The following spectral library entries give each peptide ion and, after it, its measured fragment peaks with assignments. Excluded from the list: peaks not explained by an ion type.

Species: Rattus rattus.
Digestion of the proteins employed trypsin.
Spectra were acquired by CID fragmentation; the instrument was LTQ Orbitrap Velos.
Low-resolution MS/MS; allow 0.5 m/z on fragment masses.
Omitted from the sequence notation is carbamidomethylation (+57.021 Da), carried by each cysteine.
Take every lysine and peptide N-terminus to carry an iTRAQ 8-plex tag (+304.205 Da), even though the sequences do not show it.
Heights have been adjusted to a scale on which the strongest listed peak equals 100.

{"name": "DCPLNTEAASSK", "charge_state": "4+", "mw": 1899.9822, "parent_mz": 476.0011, "moz": [580.28, 661.64, 538.32, 451.36, 420.30, 638.98, 556.24, 313.39, 625.37, 581.22, 503.41, 567.92], "abundance": [100, 97, 84, 71, 40, 34, 31, 30, 23, 20, 19, 19], "label": ["b2", "y10(2+)", "y2", "y1", "b1", "b9(2+)", "y8(2+)", "y3(2+)", "y3", "b2 13C", "b6(2+)", "b7(2+)"]}
Reliability: 0.99

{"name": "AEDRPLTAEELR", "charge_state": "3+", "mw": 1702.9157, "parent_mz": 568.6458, "moz": [709.09, 288.29, 600.54, 542.99, 505.29, 620.35, 928.58, 644.27, 388.81, 376.35, 776.50, 929.58, 175.10, 535.45, 718.45, 621.38, 813.58, 765.69, 617.51], "abundance": [100, 55, 48, 41, 32, 31, 23, 21, 20, 19, 13, 13, 12, 12, 11, 10, 8, 7, 7], "label": ["b10(2+)", "y2", "y10(2+)", "y9(2+)", "b2", "b3", "y8", "b9(2+)", "b4(2+)", "b1", "b4", "y8 13C", "y1", "b7-H2O(2+)", "y6", "b3 13C", "y7-H2O", "b11(2+)", "y5"]}
Reliability: 0.99

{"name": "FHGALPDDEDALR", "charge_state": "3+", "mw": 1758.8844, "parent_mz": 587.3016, "moz": [359.42, 930.49, 323.86, 465.94, 415.94, 931.46, 452.38, 830.59, 295.36, 718.44, 717.50, 833.49, 831.58, 522.12, 603.36, 1043.54, 701.62, 719.46, 360.32, 453.38, 474.35, 424.40, 834.43, 737.10, 1044.56, 1171.59, 604.44, 561.39, 589.39, 1172.59, 1114.58], "abundance": [100, 83, 55, 42, 41, 39, 26, 25, 21, 18, 13, 11, 10, 8, 7, 6, 5, 5, 5, 4, 4, 4, 3, 3, 3, 3, 3, 3, 2, 2, 2], "label": ["y3", "y8", "b3(2+)", "y8(2+)", "b5(2+)", "y8 13C", "b1", "b5", "b2(2+)", "y6", "b4", "y7", "b5 13C", "b7(2+)", "y5", "y9", "b10(2+)", "y6 13C", "y3 13C", "b1 13C", "y4", "a1", "y7 13C", "b11(2+)", "y9 13C", "y11", "y5 13C", "a2", "b2", "y11 13C", "y10"]}
Reliability: 0.99